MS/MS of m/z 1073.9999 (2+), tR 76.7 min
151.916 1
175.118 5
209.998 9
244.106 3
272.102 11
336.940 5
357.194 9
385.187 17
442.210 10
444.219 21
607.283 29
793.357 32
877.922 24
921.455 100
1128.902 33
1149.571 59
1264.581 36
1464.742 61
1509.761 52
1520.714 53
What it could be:
1. (+27.99)-GWLGGQGGAADLDKWYGPDR (prob. 0.85)
Theoretical neutral mass: 2145.9868 Da
Explained intensity: 67%
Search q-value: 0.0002
Protein match: Chlorophyll a-b binding protein, chloroplastic (lhcb5, Q9FEK6)
Organism: Chlamydomonas reinhardtii
Observed mass: 2145.985 Da
Peaks accounted for: y1 175.118, y4 444.219, y5 607.283, y6 793.357, y7 921.455, y9 1149.571, y10 1264.581, y14 1520.714, b2 272.102, b3 385.187, b4 442.210, a2 244.106, a3 357.194

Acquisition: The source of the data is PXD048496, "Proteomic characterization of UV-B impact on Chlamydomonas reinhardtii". Sample from Chlamydomonas reinhardtii. The sample: material: cells, membrane-enriched pellet; treatment: UV-B; time: 16 h; medium: High Salt Medium. Cleaved with trypsin. Spectra were acquired on Q Exactive HF.